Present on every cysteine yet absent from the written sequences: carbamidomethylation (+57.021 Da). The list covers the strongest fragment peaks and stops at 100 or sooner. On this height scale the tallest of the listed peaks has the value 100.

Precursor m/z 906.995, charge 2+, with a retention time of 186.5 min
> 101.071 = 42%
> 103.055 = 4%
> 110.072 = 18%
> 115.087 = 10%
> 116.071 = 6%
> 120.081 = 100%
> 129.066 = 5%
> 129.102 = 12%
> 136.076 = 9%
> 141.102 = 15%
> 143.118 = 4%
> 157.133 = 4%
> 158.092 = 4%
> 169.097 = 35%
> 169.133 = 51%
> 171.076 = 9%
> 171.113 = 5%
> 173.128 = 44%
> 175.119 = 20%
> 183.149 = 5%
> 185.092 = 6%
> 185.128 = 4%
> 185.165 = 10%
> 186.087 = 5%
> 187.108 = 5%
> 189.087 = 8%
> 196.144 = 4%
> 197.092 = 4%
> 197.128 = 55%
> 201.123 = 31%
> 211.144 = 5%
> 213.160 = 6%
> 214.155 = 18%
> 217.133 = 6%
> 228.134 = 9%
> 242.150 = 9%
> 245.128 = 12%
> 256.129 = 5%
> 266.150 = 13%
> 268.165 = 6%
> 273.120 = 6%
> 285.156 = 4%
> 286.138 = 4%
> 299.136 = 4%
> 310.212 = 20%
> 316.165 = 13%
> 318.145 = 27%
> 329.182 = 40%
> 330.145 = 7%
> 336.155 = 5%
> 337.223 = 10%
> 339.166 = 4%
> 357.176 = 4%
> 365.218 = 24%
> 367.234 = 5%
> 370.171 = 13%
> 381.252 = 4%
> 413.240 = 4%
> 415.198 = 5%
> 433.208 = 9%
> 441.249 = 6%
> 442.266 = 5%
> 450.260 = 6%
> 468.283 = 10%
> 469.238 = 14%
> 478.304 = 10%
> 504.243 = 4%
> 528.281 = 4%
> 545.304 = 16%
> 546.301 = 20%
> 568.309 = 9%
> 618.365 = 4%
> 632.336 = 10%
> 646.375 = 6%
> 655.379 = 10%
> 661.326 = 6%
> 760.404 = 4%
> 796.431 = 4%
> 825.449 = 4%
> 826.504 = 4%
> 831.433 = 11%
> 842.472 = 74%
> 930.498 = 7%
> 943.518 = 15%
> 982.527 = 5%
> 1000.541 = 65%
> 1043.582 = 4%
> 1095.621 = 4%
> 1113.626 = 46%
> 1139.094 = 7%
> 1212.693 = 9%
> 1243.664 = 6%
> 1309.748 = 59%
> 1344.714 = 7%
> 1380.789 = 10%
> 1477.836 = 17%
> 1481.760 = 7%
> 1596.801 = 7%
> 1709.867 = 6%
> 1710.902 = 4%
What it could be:
1. STFPAPVLGTPLSPTATR	near certain
Modified residues: none
Chemical formula: C82H133N21O25
Theoretical neutral mass: 1811.9781 Da
Matched intensity: 49%
Backbone bonds with an ion: 12 of 17
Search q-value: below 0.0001
Protein match: Formate-dependent phosphoribosylglycinamide formyltransferase (purT, Q7WEY0)
Residues: 2-19
Organism: Bordetella bronchiseptica
Measured neutral mass: 1811.975 Da
Fragment assignments:
- y1, 175.119
- y5, 545.304
- y6, 632.336
- y8, 842.472
- y9, 943.518
- y10, 1000.541
- y11, 1113.626
- y12, 1212.693
- y13, 1309.748
- y13^2, 655.379
- y14, 1380.789
- y15, 1477.836
- b2, 189.087
- b3, 336.155
- b4, 433.208
- b5, 504.243
- y1-NH3, 158.092
- y5-NH3, 528.281
- y8-NH3, 825.449
- y10-H2O, 982.527
- y11-H2O, 1095.621
- y13-H2O^2, 646.375
- b2-H2O, 171.076
- b3-H2O, 318.145
- b4-H2O, 415.198
- int GTP, 256.129
- int PAP, 266.150
- int APV, 268.165
- int SPT, 286.138
- int PVL, 310.212
- int FPA, 316.165
- int SPTA, 357.176
- int PAPV, 365.218
- int PVLG, 367.234
- int APVL, 381.252
- int PVLGT, 468.283
- int PAPVL, 478.304
- imm. F, 120.081

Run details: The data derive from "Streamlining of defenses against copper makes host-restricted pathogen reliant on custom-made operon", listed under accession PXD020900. The sample was sourced from Bordetella bronchiseptica. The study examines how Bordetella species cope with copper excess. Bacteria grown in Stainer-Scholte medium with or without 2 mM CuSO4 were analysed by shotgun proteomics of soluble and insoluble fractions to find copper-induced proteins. The sample: material: cells; medium: Stainer-Scholte medium. Digestion of the proteins employed trypsin. Acquisition was done on Q Exactive.